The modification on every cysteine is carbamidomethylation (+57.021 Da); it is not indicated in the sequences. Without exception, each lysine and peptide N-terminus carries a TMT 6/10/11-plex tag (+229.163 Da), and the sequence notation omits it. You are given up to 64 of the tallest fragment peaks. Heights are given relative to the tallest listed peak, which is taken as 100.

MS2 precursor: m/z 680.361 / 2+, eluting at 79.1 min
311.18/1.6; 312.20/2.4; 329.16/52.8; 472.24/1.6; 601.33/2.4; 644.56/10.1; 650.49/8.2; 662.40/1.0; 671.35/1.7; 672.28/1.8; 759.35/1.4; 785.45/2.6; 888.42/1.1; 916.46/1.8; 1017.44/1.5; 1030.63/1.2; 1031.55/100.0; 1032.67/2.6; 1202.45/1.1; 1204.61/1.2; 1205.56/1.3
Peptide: IEEALMDPGR
ID confidence: 99%
PTMs: only the fixed ones
Share of listed intensity explained: 84%
Bonds covered: 5 of 9
Species: Homo sapiens
Precursor neutral mass: 1358.707 Da
Order not fixed by the main ion series: I1-E2, A4-L5, P8-R10
Labelled peaks: 311.18: y3-H2O, 312.20: y3-NH3, 329.16: y3, 472.24: b2, 601.33: b3, 785.45: b5, 916.46: b6, 1031.55: b7, 1032.67: b7 isotope

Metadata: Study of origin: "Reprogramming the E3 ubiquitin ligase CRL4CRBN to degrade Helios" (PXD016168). The specimen is from Homo sapiens. Proteolysis: trypsin. Instrument: Orbitrap Fusion Lumos (fragmentation by CID). Fragment tolerance: 0.5 m/z.